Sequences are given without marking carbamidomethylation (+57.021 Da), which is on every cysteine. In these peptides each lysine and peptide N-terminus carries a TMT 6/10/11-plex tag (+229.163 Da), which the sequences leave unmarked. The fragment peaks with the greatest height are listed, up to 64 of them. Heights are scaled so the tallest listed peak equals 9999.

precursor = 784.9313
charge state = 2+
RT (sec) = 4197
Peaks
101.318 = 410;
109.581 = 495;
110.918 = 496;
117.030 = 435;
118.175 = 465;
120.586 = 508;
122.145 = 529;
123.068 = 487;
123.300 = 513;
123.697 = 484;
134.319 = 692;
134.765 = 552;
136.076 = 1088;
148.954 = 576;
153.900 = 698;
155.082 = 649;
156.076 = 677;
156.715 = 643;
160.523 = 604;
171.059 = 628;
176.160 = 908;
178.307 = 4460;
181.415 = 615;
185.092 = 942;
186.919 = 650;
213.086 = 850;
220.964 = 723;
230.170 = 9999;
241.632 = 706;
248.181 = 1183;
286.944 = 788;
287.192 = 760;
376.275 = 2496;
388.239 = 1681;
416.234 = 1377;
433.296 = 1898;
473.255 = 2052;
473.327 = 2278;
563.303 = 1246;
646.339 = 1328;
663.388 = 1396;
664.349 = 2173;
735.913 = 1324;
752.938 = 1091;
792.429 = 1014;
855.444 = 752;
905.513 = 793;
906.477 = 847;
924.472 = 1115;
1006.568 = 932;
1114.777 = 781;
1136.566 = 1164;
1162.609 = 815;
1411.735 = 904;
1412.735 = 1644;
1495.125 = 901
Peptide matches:
#1 GEFTIETEGK (very strong, 99%)
Modifications: only the fixed ones; Molecular formula: C64[13C]8H115N13[15N]2O23; Matched intensity: 44%; Source protein: Glycine--tRNA ligase (Gars1, Q9CZD3); Residues: 528-537; Species: Mus musculus; Order not shown by the fragments: T7-E8
Marked peaks:
* 230.17 = cleaved tag
* 287.19 = b1
* 376.28 = y1
* 388.24 = a2
* 416.23 = b2
* 433.30 = y2
* 563.30 = b3
* 646.34 = b4-18
* 663.39 = y4
* 664.35 = b4
* 792.43 = y5
* 905.51 = y6
* 906.48 = b6
* 1006.57 = y7
* 1136.57 = b8

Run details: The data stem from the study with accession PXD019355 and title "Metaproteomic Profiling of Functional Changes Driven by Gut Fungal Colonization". The sample was sourced from Mus musculus. Jejunal tissue lysed by bead-beating, trypsin digested, TMT 6-plex labelled, C18 nanoLC 120 min gradient, Orbitrap Fusion Lumos with MS2 and MS3 (SPS) acquisition. Recorded for this sample: material: jejunal tissue. Cleavage enzyme: trypsin. MS instrument: Orbitrap Fusion Lumos | fragmentation: HCD.